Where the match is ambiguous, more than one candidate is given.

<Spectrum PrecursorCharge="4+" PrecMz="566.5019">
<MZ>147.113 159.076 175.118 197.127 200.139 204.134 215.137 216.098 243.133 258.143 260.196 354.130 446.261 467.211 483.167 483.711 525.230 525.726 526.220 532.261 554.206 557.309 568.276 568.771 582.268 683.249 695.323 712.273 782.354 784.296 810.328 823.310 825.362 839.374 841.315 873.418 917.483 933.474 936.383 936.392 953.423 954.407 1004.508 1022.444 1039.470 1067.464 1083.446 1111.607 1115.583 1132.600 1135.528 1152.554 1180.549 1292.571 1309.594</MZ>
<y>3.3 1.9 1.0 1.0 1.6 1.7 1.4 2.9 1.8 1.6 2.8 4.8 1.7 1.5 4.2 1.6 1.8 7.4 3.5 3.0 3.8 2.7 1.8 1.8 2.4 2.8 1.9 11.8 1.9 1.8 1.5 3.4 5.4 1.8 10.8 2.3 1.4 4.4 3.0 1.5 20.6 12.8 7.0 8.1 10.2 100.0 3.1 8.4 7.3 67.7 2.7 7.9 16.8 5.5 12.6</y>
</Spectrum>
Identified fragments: [(147.11, "y1"), (204.13, "y2"), (683.25, "y4"), (784.30, "y5"), (841.32, "y6"), (954.41, "y7"), (1083.45, "y8"), (159.08, "b2"), (258.14, "b3"), (532.26, "b5"), (695.32, "b6"), (782.35, "b7"), (839.37, "b8"), (953.42, "b9"), (1067.46, "b10"), (1180.55, "b11"), (1309.59, "b12"), (823.31, "y6-H2O"), (936.39, "b9-NH3"), (525.23, "b10-H2O(2+)"), (525.73, "b10-NH3(2+)"), (582.27, "b11-NH3(2+)"), (1292.57, "b12-NH3"), (1039.47, "a10"), (1152.55, "a11"), (215.14, "int IE-CO"), (243.13, "int IE")]
Peptide candidates:
* TGVHHYSGNNIELGTAC[Glutathione]GK, 0.90
Modified residues: glutathionylation on C17
Error: -0.4 ppm
Explained intensity: 59%
Backbone bonds with an ion: 15 of 18
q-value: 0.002
From protein: Large ribosomal subunit protein eL30 (RPL30, P62888)
Neutral mass: 2261.978 Da
Stretches of unproven order: T1-G2, A16-C17

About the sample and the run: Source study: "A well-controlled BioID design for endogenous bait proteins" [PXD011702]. In terms of species, the sample is from Homo sapiens. Experimental condition: strain: HCT116; material: cells; treatment: doxorubicin and biotin; dose: doxorubicin 1 µM; biotin 50 µM; time: 24 h; medium: McCoy's 5A with dialyzed FBS; extract: streptavidin enrichment of biotinylated proteins. The protein sample was treated with trypsin for digestion. The instrument used was Q Exactive. Note that fragments of known charge are reported as if singly charged.